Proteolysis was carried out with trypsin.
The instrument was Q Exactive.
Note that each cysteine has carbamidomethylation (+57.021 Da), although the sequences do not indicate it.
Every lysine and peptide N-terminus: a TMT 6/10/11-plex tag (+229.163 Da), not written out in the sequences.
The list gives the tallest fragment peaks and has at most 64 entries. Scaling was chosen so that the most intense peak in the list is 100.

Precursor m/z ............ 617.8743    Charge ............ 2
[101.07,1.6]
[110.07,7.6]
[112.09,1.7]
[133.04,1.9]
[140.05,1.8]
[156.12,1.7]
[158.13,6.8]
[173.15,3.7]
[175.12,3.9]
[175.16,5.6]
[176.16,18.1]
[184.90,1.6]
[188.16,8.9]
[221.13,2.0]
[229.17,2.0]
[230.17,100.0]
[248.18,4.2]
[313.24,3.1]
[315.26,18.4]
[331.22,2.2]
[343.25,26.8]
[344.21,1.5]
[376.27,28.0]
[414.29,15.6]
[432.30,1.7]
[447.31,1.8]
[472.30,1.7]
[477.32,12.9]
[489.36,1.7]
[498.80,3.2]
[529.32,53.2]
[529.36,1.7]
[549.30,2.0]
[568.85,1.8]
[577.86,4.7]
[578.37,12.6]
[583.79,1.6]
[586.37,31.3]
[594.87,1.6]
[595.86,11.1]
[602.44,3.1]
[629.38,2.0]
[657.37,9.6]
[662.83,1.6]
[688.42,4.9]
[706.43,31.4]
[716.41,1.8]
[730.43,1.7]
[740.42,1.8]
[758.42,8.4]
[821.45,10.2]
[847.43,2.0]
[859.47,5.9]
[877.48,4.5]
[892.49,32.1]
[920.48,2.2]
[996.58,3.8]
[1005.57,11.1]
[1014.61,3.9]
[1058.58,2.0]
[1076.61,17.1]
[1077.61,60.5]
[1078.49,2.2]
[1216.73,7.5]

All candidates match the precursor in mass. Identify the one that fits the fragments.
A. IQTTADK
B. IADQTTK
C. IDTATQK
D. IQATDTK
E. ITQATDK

Answer: B (IADQTTK). Totals of matched b and y ions: 4 for A, 12 for B, 4 for C, 6 for D and 4 for E.

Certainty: secure, 99%
Peaks accounted for: {"230.17": "whole tag", "529.32": "b3+", "892.49": "y6+", "706.43": "y4+", "376.27": "y1+", "343.25": "b1+", "315.26": "a1+", "414.29": "b2+", "477.32": "y2+", "578.37": "y3+", "821.45": "y5+", "657.37": "b4+", "758.42": "b5+", "859.47": "b6+", "688.42": "y4-H2O+", "629.38": "a4+", "740.42": "b5-H2O+", "730.43": "a5+", "101.07": "immonium Q"}